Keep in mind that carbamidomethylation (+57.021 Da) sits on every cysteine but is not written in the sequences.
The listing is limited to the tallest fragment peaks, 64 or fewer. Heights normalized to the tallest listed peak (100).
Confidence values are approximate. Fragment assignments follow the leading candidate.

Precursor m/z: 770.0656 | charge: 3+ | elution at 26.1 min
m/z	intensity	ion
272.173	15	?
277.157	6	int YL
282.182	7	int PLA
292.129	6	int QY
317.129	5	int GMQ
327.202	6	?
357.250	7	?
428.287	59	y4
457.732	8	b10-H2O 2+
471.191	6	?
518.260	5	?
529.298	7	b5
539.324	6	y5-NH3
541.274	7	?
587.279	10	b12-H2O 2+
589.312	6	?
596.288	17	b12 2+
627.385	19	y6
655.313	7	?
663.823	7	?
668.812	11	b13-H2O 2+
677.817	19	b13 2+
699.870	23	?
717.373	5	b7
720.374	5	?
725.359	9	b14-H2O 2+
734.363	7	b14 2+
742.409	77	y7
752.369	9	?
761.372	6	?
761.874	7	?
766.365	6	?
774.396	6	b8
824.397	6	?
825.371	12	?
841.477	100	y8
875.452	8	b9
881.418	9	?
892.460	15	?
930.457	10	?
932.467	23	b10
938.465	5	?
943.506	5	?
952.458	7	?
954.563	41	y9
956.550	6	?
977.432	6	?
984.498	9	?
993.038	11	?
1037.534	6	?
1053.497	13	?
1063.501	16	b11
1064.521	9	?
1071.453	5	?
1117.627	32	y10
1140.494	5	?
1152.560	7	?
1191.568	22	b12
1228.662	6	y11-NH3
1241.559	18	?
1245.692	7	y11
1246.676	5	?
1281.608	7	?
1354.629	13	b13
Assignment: TLKGESTGTGMQYLVDAQPLAK
P(correct): 0.99
Elemental formula: C100H166N26O34S; Error: -1.3 ppm; Intensity explained: 65%; Bonds covered: 12 of 21; Protein match: Conserved domain protein (MXAN_1193, Q1DD21); Protein positions: 587-608; Protein's organism: Myxococcus xanthus; Neutral mass: 2307.175 Da; Residues whose order the peaks leave open: T1-E5, S6-T7, A17-Q18, P19-K22

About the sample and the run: Sampled organism(s): Myxococcus xanthus DK 1622. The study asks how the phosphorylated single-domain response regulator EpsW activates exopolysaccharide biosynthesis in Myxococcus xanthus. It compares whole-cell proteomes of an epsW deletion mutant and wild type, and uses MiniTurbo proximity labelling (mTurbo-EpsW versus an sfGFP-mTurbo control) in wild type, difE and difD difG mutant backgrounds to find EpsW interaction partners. The sample: strain: DK1622 background; material: cells. The peptides result from digestion with trypsin. Precursors were fragmented using HCD; instrument: Orbitrap Exploris 480.